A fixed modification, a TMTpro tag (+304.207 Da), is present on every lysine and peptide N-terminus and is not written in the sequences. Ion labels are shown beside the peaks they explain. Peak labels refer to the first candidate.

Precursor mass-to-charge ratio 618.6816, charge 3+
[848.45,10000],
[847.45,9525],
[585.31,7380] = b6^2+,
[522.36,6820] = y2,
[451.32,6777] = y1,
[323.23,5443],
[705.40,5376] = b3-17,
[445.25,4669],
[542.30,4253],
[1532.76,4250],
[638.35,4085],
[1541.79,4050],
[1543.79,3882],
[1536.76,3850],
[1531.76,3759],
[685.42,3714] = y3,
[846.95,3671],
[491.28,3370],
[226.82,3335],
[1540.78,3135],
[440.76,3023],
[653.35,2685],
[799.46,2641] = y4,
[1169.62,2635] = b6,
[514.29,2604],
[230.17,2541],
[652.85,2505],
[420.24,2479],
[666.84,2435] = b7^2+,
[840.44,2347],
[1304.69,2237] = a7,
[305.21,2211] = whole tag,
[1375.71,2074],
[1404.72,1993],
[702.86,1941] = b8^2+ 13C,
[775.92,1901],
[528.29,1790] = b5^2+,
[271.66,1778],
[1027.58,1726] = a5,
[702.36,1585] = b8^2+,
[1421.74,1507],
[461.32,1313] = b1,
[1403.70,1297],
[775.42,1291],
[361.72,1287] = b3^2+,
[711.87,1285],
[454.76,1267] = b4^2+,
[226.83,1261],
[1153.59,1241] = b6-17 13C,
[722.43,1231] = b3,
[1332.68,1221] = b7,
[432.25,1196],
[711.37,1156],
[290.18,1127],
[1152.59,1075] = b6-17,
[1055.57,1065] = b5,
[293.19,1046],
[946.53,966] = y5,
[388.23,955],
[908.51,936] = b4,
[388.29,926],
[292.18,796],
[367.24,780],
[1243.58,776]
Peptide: RFNWFNYAK
Conf.: almost certain
PTMs: only the fixed ones | Intensity explained: 35% | Cleavages seen: 7 of 8 | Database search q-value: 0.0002 | Observed mass: 1853.023 Da

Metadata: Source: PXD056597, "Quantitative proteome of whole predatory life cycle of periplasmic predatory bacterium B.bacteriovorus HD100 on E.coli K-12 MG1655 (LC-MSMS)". Species: Bdellovibrio bacteriovorus HD100. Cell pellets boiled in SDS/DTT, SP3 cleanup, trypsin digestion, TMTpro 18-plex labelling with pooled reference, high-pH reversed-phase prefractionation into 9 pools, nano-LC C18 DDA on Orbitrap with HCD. Conditions of this sample: strain: HD100 and K-12 MG1655; material: cell pellet; genotype: wild type; medium: Ca/HEPES buffer. The peptides come from proteins digested with trypsin. Data acquired on Orbitrap Fusion Lumos.